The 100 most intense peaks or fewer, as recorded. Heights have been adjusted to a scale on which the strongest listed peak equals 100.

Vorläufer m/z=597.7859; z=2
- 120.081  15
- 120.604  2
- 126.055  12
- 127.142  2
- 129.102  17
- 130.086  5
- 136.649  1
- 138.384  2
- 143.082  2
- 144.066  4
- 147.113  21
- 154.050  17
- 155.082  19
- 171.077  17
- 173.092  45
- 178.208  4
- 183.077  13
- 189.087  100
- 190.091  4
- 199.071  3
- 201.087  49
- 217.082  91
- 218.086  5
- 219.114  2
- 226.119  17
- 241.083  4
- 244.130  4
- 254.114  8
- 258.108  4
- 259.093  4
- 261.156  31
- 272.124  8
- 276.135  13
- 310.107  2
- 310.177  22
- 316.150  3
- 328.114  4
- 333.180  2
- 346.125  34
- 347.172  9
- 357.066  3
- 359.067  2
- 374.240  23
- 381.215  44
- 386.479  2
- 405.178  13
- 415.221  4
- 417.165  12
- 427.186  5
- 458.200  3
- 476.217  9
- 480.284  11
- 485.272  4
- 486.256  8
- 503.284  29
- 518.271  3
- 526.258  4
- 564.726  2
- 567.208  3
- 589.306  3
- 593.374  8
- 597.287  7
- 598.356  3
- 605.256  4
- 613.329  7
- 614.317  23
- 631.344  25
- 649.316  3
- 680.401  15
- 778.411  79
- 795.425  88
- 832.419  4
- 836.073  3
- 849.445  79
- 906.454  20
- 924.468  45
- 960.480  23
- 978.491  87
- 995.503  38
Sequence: SEEAFQELNK [confident]
Modifications: none
Molecular formula: C51H79N13O20
Theoretical neutral mass: 1193.5564 Da
Organism: Trichoplusia ni
Observed mass: 1193.557 Da
Ions assigned: 189.087 -> a2+, 217.082 -> b2+, 978.491 -> y8+, 778.411 -> y6+, 849.445 -> y7+, 201.087 -> int EA, 173.092 -> int EA-CO, 346.125 -> b3+, 261.156 -> y2+, 503.284 -> y4+, 631.344 -> y5+, 374.240 -> y3+, 960.480 -> y8-H2O+, 614.317 -> y5-NH3+, 147.113 -> y1+, 129.102 -> y1-H2O+, 120.081 -> immonium F, 405.178 -> int FQE, 276.135 -> int FQ, 183.077 -> int EA-H2O, 417.165 -> b4+, 347.172 -> int AFQ, 476.217 -> int EAFQ, 486.256 -> y4-NH3+, 613.329 -> y5-H2O+, 130.086 -> y1-NH3+, 218.086 -> b2+ iso1, 244.130 -> y2-NH3+, 485.272 -> y4-H2O+, 190.091 -> a2+ iso1, 832.419 -> y7-NH3+, 258.108 -> int QE, 241.083 -> int EE-H2O, 259.093 -> int EE, 328.114 -> b3-H2O+, 199.071 -> b2-H2O+, 219.114 -> int AF

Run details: The study's record names Spodoptera frugiperda and Trichoplusia ni. Sample details: strain: High Five; material: cells; extract: tryptic peptides, high pH reversed-phase prefractionated; method: MaxQuant Andromeda peak list, HCD FTMS. The proteins were cleaved with trypsin. Multiply charged fragments may be listed at their singly charged m/z, since the data were charge-deconvoluted.